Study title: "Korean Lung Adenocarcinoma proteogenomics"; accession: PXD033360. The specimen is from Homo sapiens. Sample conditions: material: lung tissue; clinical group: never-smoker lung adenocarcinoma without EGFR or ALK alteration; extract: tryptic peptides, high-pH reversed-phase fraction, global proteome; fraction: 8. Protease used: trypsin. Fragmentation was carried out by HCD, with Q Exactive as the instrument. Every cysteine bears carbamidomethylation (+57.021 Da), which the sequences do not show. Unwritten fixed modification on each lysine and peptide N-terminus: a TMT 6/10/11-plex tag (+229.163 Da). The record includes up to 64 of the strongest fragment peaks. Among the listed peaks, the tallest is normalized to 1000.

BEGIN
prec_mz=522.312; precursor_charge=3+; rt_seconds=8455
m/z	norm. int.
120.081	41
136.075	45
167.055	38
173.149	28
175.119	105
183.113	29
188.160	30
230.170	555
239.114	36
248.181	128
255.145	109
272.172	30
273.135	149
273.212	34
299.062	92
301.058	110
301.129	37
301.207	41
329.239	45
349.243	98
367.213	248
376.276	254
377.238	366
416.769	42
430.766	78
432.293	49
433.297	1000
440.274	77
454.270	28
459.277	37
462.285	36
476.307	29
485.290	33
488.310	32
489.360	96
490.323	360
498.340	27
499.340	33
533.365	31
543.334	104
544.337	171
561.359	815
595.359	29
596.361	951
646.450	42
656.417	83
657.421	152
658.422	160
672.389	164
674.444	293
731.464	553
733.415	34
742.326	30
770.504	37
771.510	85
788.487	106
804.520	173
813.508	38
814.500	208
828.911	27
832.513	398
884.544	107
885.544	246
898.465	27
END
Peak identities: 120.08 immonium F | 136.08 immonium Y | 230.17 tag ion | 239.11 internal TH | 273.14 internal HY-CO | 301.13 internal HY | 349.24 a1 | 367.21 y4++ | 376.28 y1 | 377.24 b1 | 433.30 y2 | 485.29 b7++ | 490.32 b2 | 533.37 a3 | 561.36 b3 | 596.36 y3 | 646.45 a4 | 674.44 b4 | 731.46 b5 | 733.42 y4 | 804.52 a6 | 814.50 b6-H2O | 832.51 b6
Top hit: FLALGTHYGK
Reliability: high
Matched intensity: 70% | Protein's organism: Homo sapiens